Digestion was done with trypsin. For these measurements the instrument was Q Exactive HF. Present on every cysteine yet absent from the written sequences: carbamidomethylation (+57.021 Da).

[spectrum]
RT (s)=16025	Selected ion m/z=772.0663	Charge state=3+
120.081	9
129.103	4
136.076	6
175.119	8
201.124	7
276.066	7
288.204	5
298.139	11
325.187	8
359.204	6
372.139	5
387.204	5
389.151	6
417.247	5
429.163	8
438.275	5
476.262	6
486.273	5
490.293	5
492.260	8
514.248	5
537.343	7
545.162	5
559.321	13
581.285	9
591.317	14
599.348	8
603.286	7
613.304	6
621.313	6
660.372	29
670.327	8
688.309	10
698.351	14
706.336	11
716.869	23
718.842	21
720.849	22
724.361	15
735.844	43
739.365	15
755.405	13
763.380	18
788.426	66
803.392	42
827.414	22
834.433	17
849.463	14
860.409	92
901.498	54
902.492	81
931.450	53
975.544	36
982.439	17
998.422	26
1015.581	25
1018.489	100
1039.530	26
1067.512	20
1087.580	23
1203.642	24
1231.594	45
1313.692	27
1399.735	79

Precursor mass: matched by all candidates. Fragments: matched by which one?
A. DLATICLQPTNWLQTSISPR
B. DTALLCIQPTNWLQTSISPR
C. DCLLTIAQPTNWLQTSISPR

C, sequence DCLLTIAQPTNWLQTSISPR.

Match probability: 0.99
Assignments: 175.119 y1 | 276.066 b2 | 359.204 y3 | 387.204 CLL internal | 389.151 b3 | 559.321 y5 | 603.286 b5 | 660.372 y6 | 698.351 b6-H2O | 755.405 y13-H2O++ | 788.426 y7 | 901.498 y8 | 1087.580 y9 | 1399.735 y12